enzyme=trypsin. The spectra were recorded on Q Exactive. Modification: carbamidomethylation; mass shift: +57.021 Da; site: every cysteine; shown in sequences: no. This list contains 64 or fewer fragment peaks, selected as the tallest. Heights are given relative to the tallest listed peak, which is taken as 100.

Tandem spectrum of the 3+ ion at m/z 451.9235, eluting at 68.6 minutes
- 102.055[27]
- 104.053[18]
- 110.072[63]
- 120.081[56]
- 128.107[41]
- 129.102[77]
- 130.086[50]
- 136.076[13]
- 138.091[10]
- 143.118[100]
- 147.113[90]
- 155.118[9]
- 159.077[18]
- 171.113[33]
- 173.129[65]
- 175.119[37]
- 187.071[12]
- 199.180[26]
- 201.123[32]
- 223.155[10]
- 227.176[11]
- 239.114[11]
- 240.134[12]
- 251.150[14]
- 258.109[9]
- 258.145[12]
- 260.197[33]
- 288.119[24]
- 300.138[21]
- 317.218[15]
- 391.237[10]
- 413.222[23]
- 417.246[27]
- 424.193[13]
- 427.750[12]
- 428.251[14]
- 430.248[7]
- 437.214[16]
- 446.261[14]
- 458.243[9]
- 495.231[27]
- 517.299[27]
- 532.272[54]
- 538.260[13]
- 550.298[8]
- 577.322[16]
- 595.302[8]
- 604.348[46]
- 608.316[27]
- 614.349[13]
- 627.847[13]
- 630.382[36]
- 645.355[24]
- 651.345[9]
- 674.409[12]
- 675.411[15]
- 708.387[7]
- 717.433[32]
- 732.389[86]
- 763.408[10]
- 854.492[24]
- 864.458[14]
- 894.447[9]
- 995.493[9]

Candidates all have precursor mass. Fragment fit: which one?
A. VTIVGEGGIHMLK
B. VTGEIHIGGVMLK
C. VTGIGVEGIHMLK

(B)

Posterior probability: 0.99
Ions assigned:
147.113  y1
129.102  y1-H2O
173.129  a2
110.072  immonium H
130.086  y1-NH3
604.348  y6
260.197  y2
201.123  b2
717.433  y7
102.055  immonium E
854.492  y8
288.119  int TGE
104.053  immonium M
437.214  int GEIH
577.322  y11²⁺
864.458  b9
627.847  y12²⁺
240.134  b3-H2O
258.145  b3
427.750  y8²⁺
391.237  y3